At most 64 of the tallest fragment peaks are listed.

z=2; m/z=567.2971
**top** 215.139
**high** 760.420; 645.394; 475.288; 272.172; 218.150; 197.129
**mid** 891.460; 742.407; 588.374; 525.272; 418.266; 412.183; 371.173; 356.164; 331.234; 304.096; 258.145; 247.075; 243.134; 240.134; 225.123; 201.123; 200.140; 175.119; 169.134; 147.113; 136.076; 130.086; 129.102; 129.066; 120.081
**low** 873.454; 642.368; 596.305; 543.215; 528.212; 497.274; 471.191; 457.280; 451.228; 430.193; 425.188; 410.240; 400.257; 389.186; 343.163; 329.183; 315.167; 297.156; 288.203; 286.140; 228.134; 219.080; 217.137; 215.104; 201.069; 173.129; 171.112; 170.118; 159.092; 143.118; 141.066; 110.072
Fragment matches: {"147.11": "y1 +K", "218.15": "y2 +A", "331.23": "y3 +I", "418.27": "y4 +S", "475.29": "y5 +G", "588.37": "y6 +L", "645.39": "y7 +G", "760.42": "y8 +D", "891.46": "y9 +M", "243.13": "b2 +EL", "129.10": "y1-H2O", "130.09": "y1-NH3", "200.14": "y2-H2O", "201.12": "y2-NH3", "400.26": "y4-H2O", "457.28": "y5-H2O", "742.41": "y8-H2O", "873.45": "y9-H2O", "225.12": "b2-H2O", "356.16": "b3-H2O", "471.19": "b4-H2O", "528.21": "b5-H2O", "215.14": "a2", "143.12": "GL-CO internal", "171.11": "GL internal", "219.08": "MD-CO internal", "228.13": "GLG internal", "240.13": "LGS-H2O internal", "247.08": "MD internal", "258.15": "LGS internal", "286.14": "DGL internal", "304.10": "MDG internal", "315.17": "GLGS internal", "329.18": "GSIA internal", "343.16": "DGLG internal"}
Ranking:
1. ELMDGLGSIAK (near certain, 99%)
Mods: none
Monoisotopic mass: 1132.5798 Da
Share of listed intensity explained: 73%
Cleavages seen: 9 of 10
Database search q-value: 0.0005
Residues whose order the peaks leave open: E1-L2

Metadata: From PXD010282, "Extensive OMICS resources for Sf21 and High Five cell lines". The study covers Spodoptera frugiperda and Trichoplusia ni. Sample conditions: strain: Sf21; material: cells; extract: tryptic peptides, high pH reversed-phase prefractionated; method: MaxQuant Andromeda peak list, HCD FTMS. Protease used: trypsin. Processing: isotope clusters collapsed and converted to charge 1; other peaks left as measured.